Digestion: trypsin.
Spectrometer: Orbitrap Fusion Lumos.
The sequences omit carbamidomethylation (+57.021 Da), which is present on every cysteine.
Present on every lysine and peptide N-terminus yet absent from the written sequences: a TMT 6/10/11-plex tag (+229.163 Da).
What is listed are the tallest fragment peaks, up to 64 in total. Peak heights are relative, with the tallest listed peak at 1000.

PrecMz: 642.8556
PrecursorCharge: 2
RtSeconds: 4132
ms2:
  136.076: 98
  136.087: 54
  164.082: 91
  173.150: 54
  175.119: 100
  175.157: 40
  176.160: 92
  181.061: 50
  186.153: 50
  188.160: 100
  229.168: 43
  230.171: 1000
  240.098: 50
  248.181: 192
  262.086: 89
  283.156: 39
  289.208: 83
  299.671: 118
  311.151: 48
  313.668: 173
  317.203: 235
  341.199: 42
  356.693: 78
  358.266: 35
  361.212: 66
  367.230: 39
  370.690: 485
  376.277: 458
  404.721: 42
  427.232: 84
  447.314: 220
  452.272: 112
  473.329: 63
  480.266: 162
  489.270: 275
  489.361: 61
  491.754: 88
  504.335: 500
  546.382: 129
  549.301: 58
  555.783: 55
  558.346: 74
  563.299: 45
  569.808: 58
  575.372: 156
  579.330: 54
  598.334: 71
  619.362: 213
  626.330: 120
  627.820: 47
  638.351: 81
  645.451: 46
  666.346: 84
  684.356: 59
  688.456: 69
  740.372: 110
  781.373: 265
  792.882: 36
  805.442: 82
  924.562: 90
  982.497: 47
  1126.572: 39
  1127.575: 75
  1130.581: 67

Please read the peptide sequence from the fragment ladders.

From precursor m/z 642.8556 and charge 2+, the neutral mass comes to 1283.697 Da.

The y ions, taken from the C-terminus, build up from water plus a proton (19.018):
y1 376.277: +357.259 = K(+229.16)
y2 447.314: +71.037 = A
y3 504.335: +57.021 = G
y4 619.362: +115.027 = possibly D
y5 805.442: +186.080 = W
From the last y ion up to MH+: 479.26 = a gap that may be S + Y, after taking off the terminal +229.16 (this step gives no order)

Take a proton (1.007) as the start and read the b series from the N-terminus:
b1 317.203: +316.196 = S with the terminal +229.16
b2 480.266: +163.063 = Y
b3 666.346: +186.080 = W
b4 781.373: +115.027 = possibly D
Last b -> MH+ - H2O (whole peptide): 485.32 = a gap that may be K(+229.16) + Q (this step gives no order)

Putting the steps together: SYW<gap 115.027>GAK. This is not a full sequence.

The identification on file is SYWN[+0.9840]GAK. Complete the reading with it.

- N[+0.9840]: calculated 115.027, observed 115.027
Peptide mass: 1283.692 Da (calculated).

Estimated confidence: 99%
Ion assignments: y(1) 376.277; y(2) 447.314; y(3) 504.335; y(4) 619.362; y(5) 805.442; b(1) 317.203; b(2) 480.266; b(3) 666.346; b(4) 781.373; y(1)-H2O 358.266; a(1) 289.208; a(2) 452.272; a(3) 638.351; imm(Y) 136.076; intact tag 230.171